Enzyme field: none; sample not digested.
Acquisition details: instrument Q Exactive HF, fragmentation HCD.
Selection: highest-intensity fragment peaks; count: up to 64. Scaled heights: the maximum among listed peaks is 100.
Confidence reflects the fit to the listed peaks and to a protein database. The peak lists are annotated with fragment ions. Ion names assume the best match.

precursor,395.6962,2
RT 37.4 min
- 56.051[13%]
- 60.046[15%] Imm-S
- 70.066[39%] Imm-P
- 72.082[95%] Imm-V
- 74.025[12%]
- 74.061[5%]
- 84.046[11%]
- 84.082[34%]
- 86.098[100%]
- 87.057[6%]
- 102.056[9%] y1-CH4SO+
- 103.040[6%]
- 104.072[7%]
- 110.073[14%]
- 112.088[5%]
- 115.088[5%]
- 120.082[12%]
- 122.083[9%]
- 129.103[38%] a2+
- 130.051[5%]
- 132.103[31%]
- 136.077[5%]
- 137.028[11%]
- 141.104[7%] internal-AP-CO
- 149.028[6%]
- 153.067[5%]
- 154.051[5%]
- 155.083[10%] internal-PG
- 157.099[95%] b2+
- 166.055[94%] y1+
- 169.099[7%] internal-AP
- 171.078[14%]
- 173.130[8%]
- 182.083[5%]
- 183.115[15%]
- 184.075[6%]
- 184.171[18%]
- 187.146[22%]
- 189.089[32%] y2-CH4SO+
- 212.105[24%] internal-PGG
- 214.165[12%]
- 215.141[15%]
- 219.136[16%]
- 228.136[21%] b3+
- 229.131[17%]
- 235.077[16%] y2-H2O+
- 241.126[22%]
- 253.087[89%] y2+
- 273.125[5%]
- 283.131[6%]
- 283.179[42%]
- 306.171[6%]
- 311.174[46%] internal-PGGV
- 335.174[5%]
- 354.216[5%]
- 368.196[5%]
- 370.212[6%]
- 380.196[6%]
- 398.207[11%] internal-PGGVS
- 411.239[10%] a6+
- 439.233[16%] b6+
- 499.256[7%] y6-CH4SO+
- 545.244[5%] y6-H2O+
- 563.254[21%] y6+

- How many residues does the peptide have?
  Number of residues: 9.

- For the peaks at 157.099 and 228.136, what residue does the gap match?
  With a residue mass of 71.037, alanine (A) matches the gap of 71.037.

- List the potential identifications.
    VGAPGGVSM(+15.99) (0.98)